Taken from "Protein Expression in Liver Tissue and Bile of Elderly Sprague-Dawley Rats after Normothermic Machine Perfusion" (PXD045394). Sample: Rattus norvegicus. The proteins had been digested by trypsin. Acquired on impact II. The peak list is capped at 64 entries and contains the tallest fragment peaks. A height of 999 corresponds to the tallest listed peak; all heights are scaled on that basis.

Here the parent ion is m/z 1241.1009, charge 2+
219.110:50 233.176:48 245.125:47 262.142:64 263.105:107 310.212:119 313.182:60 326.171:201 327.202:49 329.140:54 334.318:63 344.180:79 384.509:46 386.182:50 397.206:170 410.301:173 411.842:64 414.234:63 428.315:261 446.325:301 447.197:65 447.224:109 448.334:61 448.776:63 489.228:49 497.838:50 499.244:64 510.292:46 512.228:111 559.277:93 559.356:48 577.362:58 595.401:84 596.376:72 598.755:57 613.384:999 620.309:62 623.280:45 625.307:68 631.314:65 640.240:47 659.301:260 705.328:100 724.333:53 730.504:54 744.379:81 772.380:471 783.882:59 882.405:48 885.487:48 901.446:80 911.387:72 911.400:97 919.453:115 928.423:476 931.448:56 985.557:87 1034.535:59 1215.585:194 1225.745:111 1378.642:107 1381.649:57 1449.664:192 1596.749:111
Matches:
- IPVEADFLFAYSTVPGYYSWR | probable
PTMs: none; Elemental formula: C121H165N25O32; Calculated monoisotopic mass: 2480.2052 Da; Error: -7.3 ppm; Matched intensity: 36%; Bond coverage: 9 of 20; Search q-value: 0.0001; Order not shown by the fragments: I1-V3, E4-A5, S12-V14, P15-R21
Peak annotations:
219.110 50 unassigned
233.176 48 unassigned
245.125 47 unassigned
262.142 64 unassigned
263.105 107 unassigned
310.212 119 b3
313.182 60 unassigned
326.171 201 internal PVE
327.202 49 unassigned
329.140 54 unassigned
334.318 63 unassigned
344.180 79 unassigned
384.509 46 unassigned
386.182 50 unassigned
397.206 170 internal PVEA
410.301 173 unassigned
411.842 64 unassigned
414.234 63 unassigned
428.315 261 unassigned
446.325 301 unassigned
447.197 65 unassigned
447.224 109 internal ADFL
448.334 61 unassigned
448.776 63 unassigned
489.228 49 unassigned
497.838 50 unassigned
499.244 64 unassigned
510.292 46 b5
512.228 111 unassigned
559.277 93 unassigned
559.356 48 unassigned
577.362 58 unassigned
595.401 84 unassigned
596.376 72 unassigned
598.755 57 unassigned
613.384 999 unassigned
620.309 62 unassigned
623.280 45 unassigned
625.307 68 b6
631.314 65 unassigned
640.240 47 unassigned
659.301 260 internal PVEADF
705.328 100 unassigned
724.333 53 unassigned
730.504 54 unassigned
744.379 81 unassigned
772.380 471 b7
783.882 59 unassigned
882.405 48 unassigned
885.487 48 b8
901.446 80 unassigned
911.387 72 unassigned
911.400 97 y7-17
919.453 115 unassigned
928.423 476 y7
931.448 56 unassigned
985.557 87 unassigned
1034.535 59 unassigned
1215.585 194 y10
1225.745 111 unassigned
1378.642 107 y11
1381.649 57 unassigned
1449.664 192 y12
1596.749 111 y13